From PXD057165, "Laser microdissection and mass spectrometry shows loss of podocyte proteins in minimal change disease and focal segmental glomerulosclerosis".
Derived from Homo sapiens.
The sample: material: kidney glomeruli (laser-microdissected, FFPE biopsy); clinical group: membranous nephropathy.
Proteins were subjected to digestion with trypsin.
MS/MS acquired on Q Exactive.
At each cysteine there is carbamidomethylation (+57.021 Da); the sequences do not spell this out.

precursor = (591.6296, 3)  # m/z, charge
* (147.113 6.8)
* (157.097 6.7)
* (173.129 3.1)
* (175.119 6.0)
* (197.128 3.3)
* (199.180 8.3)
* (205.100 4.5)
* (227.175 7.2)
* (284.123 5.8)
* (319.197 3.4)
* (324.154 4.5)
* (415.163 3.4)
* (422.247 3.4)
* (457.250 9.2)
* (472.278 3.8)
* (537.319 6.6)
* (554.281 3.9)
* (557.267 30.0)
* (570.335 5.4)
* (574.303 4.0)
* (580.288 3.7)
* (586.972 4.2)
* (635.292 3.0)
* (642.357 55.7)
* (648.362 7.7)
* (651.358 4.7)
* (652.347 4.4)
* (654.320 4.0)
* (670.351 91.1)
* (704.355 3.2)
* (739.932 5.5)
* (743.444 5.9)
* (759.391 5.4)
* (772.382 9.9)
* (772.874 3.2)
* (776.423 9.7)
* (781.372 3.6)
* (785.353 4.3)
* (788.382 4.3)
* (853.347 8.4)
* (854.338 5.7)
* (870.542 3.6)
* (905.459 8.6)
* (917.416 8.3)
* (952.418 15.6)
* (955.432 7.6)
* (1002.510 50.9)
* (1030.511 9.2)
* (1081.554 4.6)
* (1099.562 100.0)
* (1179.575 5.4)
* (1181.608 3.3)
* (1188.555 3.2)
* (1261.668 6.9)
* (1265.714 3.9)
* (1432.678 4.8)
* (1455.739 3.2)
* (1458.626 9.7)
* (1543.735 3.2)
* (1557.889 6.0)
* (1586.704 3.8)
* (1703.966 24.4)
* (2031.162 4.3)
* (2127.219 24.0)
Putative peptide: TKPADMVIEAYGHGQR
Estimated confidence: strong
Mods: none | Taxon: Homo sapiens | Precursor neutral mass: 1771.867 Da
Peak identities:
* (147.113 6.8) = none
* (157.097 6.7) = none
* (173.129 3.1) = none
* (175.119 6.0) = y1
* (197.128 3.3) = none
* (199.180 8.3) = none
* (205.100 4.5) = none
* (227.175 7.2) = none
* (284.123 5.8) = none
* (319.197 3.4) = none
* (324.154 4.5) = none
* (415.163 3.4) = none
* (422.247 3.4) = none
* (457.250 9.2) = none
* (472.278 3.8) = none
* (537.319 6.6) = none
* (554.281 3.9) = y5
* (557.267 30.0) = none
* (570.335 5.4) = none
* (574.303 4.0) = none
* (580.288 3.7) = none
* (586.972 4.2) = none
* (635.292 3.0) = none
* (642.357 55.7) = none
* (648.362 7.7) = none
* (651.358 4.7) = none
* (652.347 4.4) = none
* (654.320 4.0) = none
* (670.351 91.1) = none
* (704.355 3.2) = none
* (739.932 5.5) = none
* (743.444 5.9) = none
* (759.391 5.4) = none
* (772.382 9.9) = none
* (772.874 3.2) = none
* (776.423 9.7) = none
* (781.372 3.6) = none
* (785.353 4.3) = none
* (788.382 4.3) = y7
* (853.347 8.4) = none
* (854.338 5.7) = none
* (870.542 3.6) = none
* (905.459 8.6) = none
* (917.416 8.3) = y8
* (952.418 15.6) = none
* (955.432 7.6) = none
* (1002.510 50.9) = none
* (1030.511 9.2) = y9
* (1081.554 4.6) = none
* (1099.562 100.0) = none
* (1179.575 5.4) = none
* (1181.608 3.3) = none
* (1188.555 3.2) = none
* (1261.668 6.9) = none
* (1265.714 3.9) = none
* (1432.678 4.8) = none
* (1455.739 3.2) = none
* (1458.626 9.7) = none
* (1543.735 3.2) = y14
* (1557.889 6.0) = none
* (1586.704 3.8) = none
* (1703.966 24.4) = none
* (2031.162 4.3) = none
* (2127.219 24.0) = none